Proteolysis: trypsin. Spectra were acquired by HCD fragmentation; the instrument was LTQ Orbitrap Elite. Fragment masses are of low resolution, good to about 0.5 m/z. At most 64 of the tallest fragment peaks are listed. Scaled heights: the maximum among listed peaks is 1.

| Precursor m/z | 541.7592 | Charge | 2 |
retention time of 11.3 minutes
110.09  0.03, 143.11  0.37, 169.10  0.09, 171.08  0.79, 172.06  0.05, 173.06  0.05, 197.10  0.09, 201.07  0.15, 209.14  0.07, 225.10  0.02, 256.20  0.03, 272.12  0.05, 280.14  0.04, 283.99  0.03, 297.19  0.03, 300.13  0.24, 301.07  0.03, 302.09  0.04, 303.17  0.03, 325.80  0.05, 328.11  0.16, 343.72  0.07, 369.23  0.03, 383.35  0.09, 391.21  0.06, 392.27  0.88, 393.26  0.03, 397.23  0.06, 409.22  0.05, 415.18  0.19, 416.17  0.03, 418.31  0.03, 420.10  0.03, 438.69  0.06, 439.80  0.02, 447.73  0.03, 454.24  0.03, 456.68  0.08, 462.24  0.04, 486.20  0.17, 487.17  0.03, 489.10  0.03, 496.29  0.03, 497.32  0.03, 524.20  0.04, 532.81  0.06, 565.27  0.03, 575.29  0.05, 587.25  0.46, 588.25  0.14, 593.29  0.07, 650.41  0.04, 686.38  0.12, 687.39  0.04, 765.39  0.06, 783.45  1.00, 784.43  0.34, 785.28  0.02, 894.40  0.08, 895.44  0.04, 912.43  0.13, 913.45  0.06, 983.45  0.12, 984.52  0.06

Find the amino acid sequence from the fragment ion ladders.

Precursor m/z 541.7592 at 2+ works out to 1081.504 Da neutral mass.

We read the y series from the C-terminus, starting from water plus a proton (19.018):
y? 328.11: +309.09 = a gap that this step does not resolve
y? 415.18: +87.07 = S
y? 486.20: +71.02 = A
y? 587.25: +101.05 = T
y? 686.38: +99.13 = V
y? 783.45: +97.07 = P
y? 912.43: +128.98 = E
y? 983.45: +71.02 = A
How far from the last y ion to MH+? 99.06 = V

b series, N-terminal residue first, counted from a proton (1.007):
b2 171.08: +170.07 = a gap consistent with A + V, or G + L/I
b3 300.13: +129.05 = E
b4 397.23: +97.10 = P
b5 496.29: +99.06 = V

Sequence with mass gaps: VAEPVTAS[309.09].

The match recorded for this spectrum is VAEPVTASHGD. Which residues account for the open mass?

309.09: HGD, 309.107 by calculation
Peptide mass: 1081.504 Da (calculated).

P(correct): 99%
Fragment ions: 110.09 immonium H; 143.11 a2; 171.08 b2; 272.12 a3; 300.13 b3; 328.11 y3; 343.72 y7^2; 369.23 a4; 383.35 y8-H2O^2; 392.27 y8^2; 397.23 b4; 415.18 y4; 416.17 y4 iso1; 456.68 y9^2; 486.20 y5; 487.17 y5 iso1; 496.29 b5; 532.81 precursor-H2O^2; 587.25 y6; 588.25 y6 iso1; 650.41 b7-H2O; 686.38 y7; 687.39 y7 iso1; 765.39 y8-H2O; 783.45 y8; 784.43 y8 iso1; 894.40 y9-H2O; 895.44 y9-H2O iso1; 912.43 y9; 913.45 y9 iso1; 983.45 y10; 984.52 y10 iso1